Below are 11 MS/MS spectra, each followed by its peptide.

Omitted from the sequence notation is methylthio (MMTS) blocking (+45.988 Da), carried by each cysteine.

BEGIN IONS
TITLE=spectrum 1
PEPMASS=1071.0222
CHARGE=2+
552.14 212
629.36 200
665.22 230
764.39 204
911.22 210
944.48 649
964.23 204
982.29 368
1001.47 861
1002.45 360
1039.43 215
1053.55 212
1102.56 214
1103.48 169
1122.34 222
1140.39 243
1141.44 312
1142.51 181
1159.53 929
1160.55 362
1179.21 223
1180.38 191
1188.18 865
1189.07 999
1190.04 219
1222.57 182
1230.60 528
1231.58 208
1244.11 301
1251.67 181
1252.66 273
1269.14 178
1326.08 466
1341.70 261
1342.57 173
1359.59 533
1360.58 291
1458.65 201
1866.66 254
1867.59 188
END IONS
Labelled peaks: 1159.53 (y11), 1001.47 (y9), 944.48 (y8), 1359.59 (y13), 1230.60 (y12), 982.29 (b9), 1160.55 (y11 isotope), 1002.45 (y9 isotope), 1360.58 (y13 isotope), 1341.70 (y13-H2O), 1866.66 (b18), 1140.39 (b11), 665.22 (b6-H2O), 1122.34 (b11-H2O), 1039.43 (b10), 1102.56 (y10), 552.14 (b5-H2O), 911.22 (b8), 1231.58 (y12 isotope), 964.23 (b9-H2O), 1458.65 (y14), 629.36 (y5), 1867.59 (b18 isotope), 1103.48 (y10 isotope)
Assignment: SFCDALVEAGTGPAFLQIQK
Conf.: probable
Runners-up: none
Molecular formula: C95H149N23O29S2; Calculated mass: 2140.0333 Da; Explained intensity: 61%; Neutral mass: 2140.030 Da

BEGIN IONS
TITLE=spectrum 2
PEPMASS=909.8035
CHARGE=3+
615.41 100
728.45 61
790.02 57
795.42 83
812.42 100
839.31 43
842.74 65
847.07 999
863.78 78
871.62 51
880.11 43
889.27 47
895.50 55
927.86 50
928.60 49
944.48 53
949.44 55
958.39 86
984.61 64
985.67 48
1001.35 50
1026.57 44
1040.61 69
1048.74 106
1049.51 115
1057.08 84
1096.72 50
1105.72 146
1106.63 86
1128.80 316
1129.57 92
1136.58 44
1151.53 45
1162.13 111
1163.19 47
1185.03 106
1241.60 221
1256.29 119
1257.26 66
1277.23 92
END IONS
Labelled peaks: 1128.80 (y23(2+)), 1241.60 (b25(2+)), 615.41 (y6), 812.42 (b7), 1277.23 (b26(2+)), 958.39 (y20(2+)), 1057.08 (b21(2+)), 795.42 (b7-NH3), 1040.61 (y11-H2O), 984.61 (y10-NH3), 728.45 (y7), 944.48 (y9), 1001.35 (y10), 985.67 (y10-NH3 isotope), 1136.58 (b11)
Assignment: VLEENNLPGGIASLCLGGSEIGQAIAR
Conf.: probable
Runners-up: none
Molecular formula: C115H195N33O39S2; Calculated mass: 2726.3731 Da; Explained intensity: 35%; Protein match: aldehyde dehydrogenase (NAD(+)) (BEMITA_LOCUS9541, A0A9P0C9D1); Taxon: Bemisia tabaci; Neutral mass: 2726.389 Da

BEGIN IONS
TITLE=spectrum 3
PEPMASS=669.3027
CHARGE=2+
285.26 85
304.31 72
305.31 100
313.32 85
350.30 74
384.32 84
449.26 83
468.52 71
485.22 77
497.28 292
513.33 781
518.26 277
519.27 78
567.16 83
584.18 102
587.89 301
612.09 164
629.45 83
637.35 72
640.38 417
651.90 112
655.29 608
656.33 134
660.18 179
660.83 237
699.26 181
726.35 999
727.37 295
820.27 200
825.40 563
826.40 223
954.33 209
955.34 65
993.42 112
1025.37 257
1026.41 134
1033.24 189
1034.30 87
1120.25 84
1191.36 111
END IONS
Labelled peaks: 726.35 (y7), 513.33 (y10(2+) or b4), 655.29 (y6), 825.40 (y8), 587.89 (y11(2+)), 727.37 (y7 isotope), 518.26 (y5), 1025.37 (y10), 826.40 (y8 isotope), 954.33 (y9), 820.27 (b7), 1033.24 (b9), 660.18 (p-H2O(2+)), 612.09 (b5), 656.33 (y6 isotope), 1026.41 (y10 isotope), 1191.36 (b11), 584.18 (a5), 305.31 (y3), 1034.30 (b9 isotope), 1120.25 (b10), 519.27 (y5 isotope), 485.22 (a4), 637.35 (y6-H2O), 955.34 (y9 isotope)
Assignment: YCAEVAHNVSAK
Conf.: secure
Runners-up: none
Molecular formula: C56H88N16O18S2; Calculated mass: 1336.5904 Da; Explained intensity: 75%; Neutral mass: 1336.591 Da

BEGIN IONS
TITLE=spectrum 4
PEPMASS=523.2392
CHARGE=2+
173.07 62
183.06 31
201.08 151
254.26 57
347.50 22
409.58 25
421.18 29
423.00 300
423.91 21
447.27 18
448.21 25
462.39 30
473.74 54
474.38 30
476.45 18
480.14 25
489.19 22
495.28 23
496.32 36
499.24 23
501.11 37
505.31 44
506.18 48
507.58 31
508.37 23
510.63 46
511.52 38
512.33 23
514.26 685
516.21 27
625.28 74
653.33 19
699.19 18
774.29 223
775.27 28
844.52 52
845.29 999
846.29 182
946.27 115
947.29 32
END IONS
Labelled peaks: 845.29 (y7), 514.26 (p-H2O(2+)), 423.00 (y7(2+)), 774.29 (y6), 846.29 (y7 isotope), 201.08 (b2), 946.27 (y8), 625.28 (y5), 173.07 (a2), 254.26 (b3-H2O), 473.74 (y8(2+)), 947.29 (y8 isotope), 183.06 (b2-H2O), 421.18 (b4), 775.27 (y6 isotope), 699.19 (b6)
Assignment: VTACYDSIK
Conf.: secure
Runners-up: none
Molecular formula: C44H72N10O15S2; Calculated mass: 1044.4620 Da; Explained intensity: 81%; Protein match: C3H1-type domain-containing protein (BEMITA_LOCUS8210, A0A9P0AB22); Taxon: Bemisia tabaci; Neutral mass: 1044.464 Da

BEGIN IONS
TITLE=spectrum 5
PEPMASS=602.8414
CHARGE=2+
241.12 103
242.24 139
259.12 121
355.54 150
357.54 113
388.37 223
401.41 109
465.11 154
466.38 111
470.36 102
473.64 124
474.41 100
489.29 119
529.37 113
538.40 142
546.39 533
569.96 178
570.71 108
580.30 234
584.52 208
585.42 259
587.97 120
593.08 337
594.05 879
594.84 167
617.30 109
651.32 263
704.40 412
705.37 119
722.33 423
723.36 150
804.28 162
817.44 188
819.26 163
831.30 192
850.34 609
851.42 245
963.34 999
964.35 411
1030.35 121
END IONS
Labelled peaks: 963.34 (y8), 594.05 (p-H2O(2+)), 850.34 (y7), 546.39 (y9(2+)), 722.33 (y6), 964.35 (y8 isotope), 651.32 (y5), 851.42 (y7 isotope), 580.30 (y4), 723.36 (y6 isotope), 242.24 (b2), 466.38 (y3 or b4-NH3)
Assignment: IKIQAANQYR
Conf.: secure
Runners-up: none
Molecular formula: C53H89N17O15; Calculated mass: 1203.6724 Da; Explained intensity: 53%; Neutral mass: 1203.668 Da

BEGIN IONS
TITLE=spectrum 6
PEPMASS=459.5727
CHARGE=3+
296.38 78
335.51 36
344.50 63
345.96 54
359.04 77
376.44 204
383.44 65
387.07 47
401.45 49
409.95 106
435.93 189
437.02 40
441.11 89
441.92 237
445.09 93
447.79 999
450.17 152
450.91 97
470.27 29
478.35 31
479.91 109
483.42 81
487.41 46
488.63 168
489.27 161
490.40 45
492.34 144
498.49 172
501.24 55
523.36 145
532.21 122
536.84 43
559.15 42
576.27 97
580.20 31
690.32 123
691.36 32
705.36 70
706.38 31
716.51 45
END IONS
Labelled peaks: 488.63 (y10(2+)), 489.27 (y5), 523.36 (y11-H2O(2+)), 492.34 (b10-H2O(2+)), 690.32 (y7), 532.21 (y11(2+)), 479.91 (y10-H2O(2+)), 409.95 (y8(2+)), 576.27 (y6), 445.09 (y9(2+) or b9(2+)), 501.24 (b10(2+)), 490.40 (y5 isotope), 536.84 (b11(2+)), 559.15 (b6), 691.36 (y7 isotope), 470.27 (b5-H2O)
Assignment: EALSSAQNSLASAK
Conf.: secure
Runners-up: none
Molecular formula: C56H97N17O23; Calculated mass: 1375.6943 Da; Explained intensity: 34%; Protein match: F-ATPase delta subunit (BEMITA_LOCUS11406, A0A9P0AJM8); Taxon: Bemisia tabaci; Neutral mass: 1375.696 Da

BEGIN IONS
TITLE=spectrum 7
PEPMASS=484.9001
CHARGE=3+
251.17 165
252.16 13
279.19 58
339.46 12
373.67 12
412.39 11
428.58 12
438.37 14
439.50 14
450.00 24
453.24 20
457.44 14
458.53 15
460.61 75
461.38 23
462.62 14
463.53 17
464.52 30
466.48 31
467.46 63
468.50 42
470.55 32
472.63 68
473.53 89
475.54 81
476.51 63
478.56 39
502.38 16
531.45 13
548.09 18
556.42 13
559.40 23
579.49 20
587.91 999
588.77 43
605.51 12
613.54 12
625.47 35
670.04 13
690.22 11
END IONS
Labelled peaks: 587.91 (y10(2+)), 251.17 (a2), 279.19 (b2), 559.40 (y9(2+))
Assignment: DYGDKENEELIK
Conf.: probable
Runners-up: none
Molecular formula: C62H97N15O25; Calculated mass: 1451.6780 Da; Explained intensity: 55%; Protein match: Endoplasmic reticulum resident protein 29 (BEMITA_LOCUS688, A0A9P0A0Y6); Taxon: Bemisia tabaci; Neutral mass: 1451.678 Da

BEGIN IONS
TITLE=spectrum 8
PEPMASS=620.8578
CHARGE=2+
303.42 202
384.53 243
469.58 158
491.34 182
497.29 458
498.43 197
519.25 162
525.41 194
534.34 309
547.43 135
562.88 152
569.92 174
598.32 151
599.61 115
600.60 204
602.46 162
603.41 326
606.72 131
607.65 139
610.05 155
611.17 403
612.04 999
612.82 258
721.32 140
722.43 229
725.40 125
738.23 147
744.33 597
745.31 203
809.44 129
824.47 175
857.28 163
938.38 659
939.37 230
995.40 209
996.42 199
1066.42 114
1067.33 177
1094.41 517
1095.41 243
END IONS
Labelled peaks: 612.04 (p-H2O(2+)), 938.38 (b8), 744.33 (y7), 1094.41 (b10), 497.29 (b4), 1095.41 (b10 isotope), 939.37 (b8 isotope), 722.43 (b6), 995.40 (b9), 745.31 (y7 isotope), 498.43 (b4 isotope), 857.28 (y8), 519.25 (y5), 809.44 (b7)
Assignment: LNRIPQSEGVK
Conf.: probable
Runners-up: none
Molecular formula: C53H93N17O17; Calculated mass: 1239.6935 Da; Explained intensity: 51%; Protein match: Cystathionine beta-synthase (BEMITA_LOCUS7051, A0A9P0ABY7); Taxon: Bemisia tabaci; Neutral mass: 1239.701 Da

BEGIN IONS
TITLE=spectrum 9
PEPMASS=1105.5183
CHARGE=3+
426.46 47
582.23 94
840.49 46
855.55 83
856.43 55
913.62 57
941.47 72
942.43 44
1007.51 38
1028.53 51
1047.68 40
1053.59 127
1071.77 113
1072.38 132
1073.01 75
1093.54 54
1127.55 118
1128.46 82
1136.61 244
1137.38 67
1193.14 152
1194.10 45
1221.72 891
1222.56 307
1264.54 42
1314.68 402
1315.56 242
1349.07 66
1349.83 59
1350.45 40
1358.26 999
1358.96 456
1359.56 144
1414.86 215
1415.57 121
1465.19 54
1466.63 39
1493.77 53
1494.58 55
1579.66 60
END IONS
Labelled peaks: 1358.26 (y24(2+)), 1221.72 (y22(2+)), 1314.68 (y23(2+)), 1136.61 (y20(2+)), 1414.86 (y25(2+)), 1193.14 (y21(2+)), 1072.38 (y19(2+)), 1053.59 (y29(3+)), 1127.55 (y10), 582.23 (b7-H2O), 855.55 (b9-H2O or y15(2+)), 1128.46 (y10 isotope), 941.47 (y9), 1349.07 (y24-H2O(2+)), 913.62 (y16(2+)), 1493.77 (y27(2+)), 1028.53 (y18(2+)), 840.49 (y8), 942.43 (y9 isotope), 1264.54 (y11)
Assignment: GVGDGTISWGLESDDDMTLTHWTGMIIGPPR
Conf.: secure
Runners-up: none
Molecular formula: C144H220N38O48S2; Calculated mass: 3313.5384 Da; Explained intensity: 65%; Protein match: UBC core domain-containing protein (BEMITA_LOCUS909, A0A9N9ZZT9); Taxon: Bemisia tabaci; Neutral mass: 3313.533 Da

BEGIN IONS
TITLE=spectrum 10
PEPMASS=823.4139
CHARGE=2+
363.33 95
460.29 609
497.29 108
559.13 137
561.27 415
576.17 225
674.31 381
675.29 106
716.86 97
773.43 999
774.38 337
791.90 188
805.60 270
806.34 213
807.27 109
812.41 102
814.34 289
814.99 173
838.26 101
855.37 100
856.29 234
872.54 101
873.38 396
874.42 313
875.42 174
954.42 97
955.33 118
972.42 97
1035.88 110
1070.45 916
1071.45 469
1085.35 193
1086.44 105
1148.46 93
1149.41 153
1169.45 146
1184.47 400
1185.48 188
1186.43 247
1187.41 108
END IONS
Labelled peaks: 773.43 (y7), 1070.45 (y10), 460.29 (y4), 1071.45 (y10 isotope), 561.27 (y5), 1184.47 (y11), 873.38 (b8), 674.31 (y6), 814.34 (p-H2O(2+)), 1186.43 (b11), 856.29 (b8-NH3), 576.17 (b5), 1085.35 (b10), 1185.48 (y11 isotope), 1169.45 (b11-NH3), 559.13 (b5-NH3), 955.33 (b9-NH3), 1187.41 (b11 isotope), 675.29 (y6 isotope), 1086.44 (b10 isotope), 872.54 (y8), 855.37 (b8-H2O or y8-NH3), 954.42 (b9-H2O), 716.86 (y13(2+)), 972.42 (b9), 363.33 (y3)
Assignment: VNCVNPTVVLTPMGR
Conf.: secure
Runners-up: none
Molecular formula: C69H120N20O20S3; Calculated mass: 1644.8150 Da; Explained intensity: 75%; Protein match: L-xylulose reductase (BEMITA_LOCUS5853, A0A9P0A881); Taxon: Bemisia tabaci; Neutral mass: 1644.813 Da

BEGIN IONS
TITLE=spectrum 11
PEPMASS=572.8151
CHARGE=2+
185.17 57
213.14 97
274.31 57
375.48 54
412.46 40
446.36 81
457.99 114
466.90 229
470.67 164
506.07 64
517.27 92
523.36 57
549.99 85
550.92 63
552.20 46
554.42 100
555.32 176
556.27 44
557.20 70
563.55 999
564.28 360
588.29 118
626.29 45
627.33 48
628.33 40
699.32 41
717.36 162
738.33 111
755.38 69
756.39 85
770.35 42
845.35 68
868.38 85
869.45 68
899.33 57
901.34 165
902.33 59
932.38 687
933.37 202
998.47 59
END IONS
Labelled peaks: 563.55 (p-H2O(2+)), 932.38 (y9), 466.90 (y9(2+)), 933.37 (y9 isotope), 717.36 (y7), 588.29 (y6), 213.14 (b2), 517.27 (y5), 446.36 (y4), 557.20 (b5), 845.35 (y8), 998.47 (b10), 185.17 (a2), 523.36 (y10(2+)), 899.33 (b9), 770.35 (b8), 628.33 (b6)
Assignment: VLSQEAAAEVK
Conf.: secure
Runners-up: none
Molecular formula: C49H85N13O18; Calculated mass: 1143.6136 Da; Explained intensity: 59%; Protein match: Adenylosuccinate lyase (BEMITA_LOCUS7233, A0A9P0A990); Taxon: Bemisia tabaci; Neutral mass: 1143.616 Da

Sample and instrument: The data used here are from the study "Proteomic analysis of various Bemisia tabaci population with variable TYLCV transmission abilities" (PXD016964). Sample organism: Bemisia tabaci. Recorded for this sample: material: whole adult insects; medium: cotton seedlings. Protease used: trypsin. Source instrument: LTQ Orbitrap Velos. Fragment tolerance: 0.5 m/z.